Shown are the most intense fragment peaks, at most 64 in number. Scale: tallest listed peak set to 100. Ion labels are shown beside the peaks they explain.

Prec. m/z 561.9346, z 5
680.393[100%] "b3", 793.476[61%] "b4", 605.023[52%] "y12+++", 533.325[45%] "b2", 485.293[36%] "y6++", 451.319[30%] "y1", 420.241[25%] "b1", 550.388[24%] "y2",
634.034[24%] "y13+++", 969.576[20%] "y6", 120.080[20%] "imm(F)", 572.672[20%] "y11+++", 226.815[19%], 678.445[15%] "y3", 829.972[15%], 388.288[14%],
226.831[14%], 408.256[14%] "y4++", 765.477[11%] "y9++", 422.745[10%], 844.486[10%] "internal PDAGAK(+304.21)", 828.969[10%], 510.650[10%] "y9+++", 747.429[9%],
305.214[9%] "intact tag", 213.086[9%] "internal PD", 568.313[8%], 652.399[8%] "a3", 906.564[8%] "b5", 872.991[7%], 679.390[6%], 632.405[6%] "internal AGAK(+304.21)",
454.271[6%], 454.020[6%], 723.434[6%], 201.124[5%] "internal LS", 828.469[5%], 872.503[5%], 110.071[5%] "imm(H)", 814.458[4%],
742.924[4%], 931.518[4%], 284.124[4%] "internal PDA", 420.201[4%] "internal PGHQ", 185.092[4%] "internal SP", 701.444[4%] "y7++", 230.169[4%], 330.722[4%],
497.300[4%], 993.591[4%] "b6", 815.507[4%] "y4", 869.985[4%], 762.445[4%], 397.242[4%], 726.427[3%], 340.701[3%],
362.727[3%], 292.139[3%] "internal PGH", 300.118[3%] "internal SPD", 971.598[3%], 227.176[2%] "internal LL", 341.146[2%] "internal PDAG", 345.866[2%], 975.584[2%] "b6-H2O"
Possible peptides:
  (+304.21)-DIFLLSPDAGAK(+304.21)PGHQVK(+304.21), probability 99%
Monoisotopic mass: 2804.6370 Da
Share of listed intensity explained: 76%
Precursor neutral mass: 2804.637 Da
Order not shown by the fragments: D8-A9, G10-A11, P13-G14

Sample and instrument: The enzyme used for digestion was trypsin. Acquired on Orbitrap Fusion Lumos.